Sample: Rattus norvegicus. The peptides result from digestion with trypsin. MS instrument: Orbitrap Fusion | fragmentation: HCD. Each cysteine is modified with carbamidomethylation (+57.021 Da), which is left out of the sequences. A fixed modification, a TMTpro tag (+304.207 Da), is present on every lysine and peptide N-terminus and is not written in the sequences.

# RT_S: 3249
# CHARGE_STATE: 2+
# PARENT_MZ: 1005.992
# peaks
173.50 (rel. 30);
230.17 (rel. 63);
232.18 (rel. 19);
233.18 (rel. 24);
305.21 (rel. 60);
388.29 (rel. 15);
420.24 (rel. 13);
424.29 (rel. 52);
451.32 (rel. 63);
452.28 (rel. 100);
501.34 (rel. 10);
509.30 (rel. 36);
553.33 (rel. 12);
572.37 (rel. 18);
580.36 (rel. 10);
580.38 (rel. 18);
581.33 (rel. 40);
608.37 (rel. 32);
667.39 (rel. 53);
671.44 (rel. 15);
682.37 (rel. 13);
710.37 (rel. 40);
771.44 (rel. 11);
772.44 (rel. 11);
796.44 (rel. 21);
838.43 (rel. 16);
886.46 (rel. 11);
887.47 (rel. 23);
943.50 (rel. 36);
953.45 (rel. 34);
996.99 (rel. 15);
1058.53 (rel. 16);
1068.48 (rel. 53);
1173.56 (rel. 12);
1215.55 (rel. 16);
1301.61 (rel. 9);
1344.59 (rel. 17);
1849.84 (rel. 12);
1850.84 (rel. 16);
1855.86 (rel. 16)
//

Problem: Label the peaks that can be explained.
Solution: y1 (451.32), y2 (580.36), y3 (667.39), y4 (796.44), y5 (943.50), y6 (1058.53), y7 (1173.56), y8 (1301.61), b1 (452.28), b2 (581.33), b3 (710.37), b4 (838.43), b5 (953.45), b6 (1068.48), b7 (1215.55), b8 (1344.59), a1 (424.29), a2 (553.33), a3 (682.37), parent-H2O++ (996.99), whole tag (305.21)

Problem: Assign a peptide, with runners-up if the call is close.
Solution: FEEQDDFESEK
Reliability: 99%

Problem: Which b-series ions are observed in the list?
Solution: b1, b2, b3, b4, b5, b6, b7 and b8.